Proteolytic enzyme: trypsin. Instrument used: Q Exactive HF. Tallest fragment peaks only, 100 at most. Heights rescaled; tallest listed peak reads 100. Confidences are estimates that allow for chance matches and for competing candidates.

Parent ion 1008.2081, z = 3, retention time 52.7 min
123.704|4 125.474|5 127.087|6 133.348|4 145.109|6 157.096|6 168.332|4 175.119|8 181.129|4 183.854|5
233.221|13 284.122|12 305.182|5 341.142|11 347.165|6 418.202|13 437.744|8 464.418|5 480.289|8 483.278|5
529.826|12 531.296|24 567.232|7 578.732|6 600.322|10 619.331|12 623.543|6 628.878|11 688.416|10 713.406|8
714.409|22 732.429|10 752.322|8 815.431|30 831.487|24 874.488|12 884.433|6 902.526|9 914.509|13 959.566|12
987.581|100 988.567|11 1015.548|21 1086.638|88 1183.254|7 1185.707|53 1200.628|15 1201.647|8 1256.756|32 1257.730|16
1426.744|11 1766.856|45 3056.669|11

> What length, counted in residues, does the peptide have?
The peptide has 28 residues.

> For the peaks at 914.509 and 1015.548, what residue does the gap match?
The observed gap, 101.039, agrees with the residue mass of threonine (T), 101.048.

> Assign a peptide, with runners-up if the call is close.
[iTRAQ4plex]-GVK[iTRAQ4plex]DEGLVVAPGEGPEGQTVGNIIAGDR - 0.99

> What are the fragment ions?
145.109  whole tag
157.096  VG internal
175.119  y1
284.122  PGE internal
341.142  PGEG internal
347.165  y3
418.202  y4
437.744  b6++
531.296  y5
628.878  b10++
688.416  b4
815.431  y8
874.488  b6
914.509  y9
987.581  b7
1015.548  y10
1086.638  b8
1185.707  b9
1200.628  y12
1256.756  b10
1426.744  y14
1766.856  y18

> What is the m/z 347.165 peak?
m/z 347.165 is identified as y3, representing the last 3 residues (GDR), charge 1+.

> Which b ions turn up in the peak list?
b4, b6, b7, b8, b9 and b10.

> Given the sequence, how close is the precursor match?
From the calculated m/z, 1008.2064, an error of +1.7 ppm follows.

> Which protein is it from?
Desiccation-related protein PCC13-62 (TRITD_2Bv1G145910, A0A9R1PQF7, Triticum turgidum), residues 248 to 275 (not unique: other genes encoding it, 2).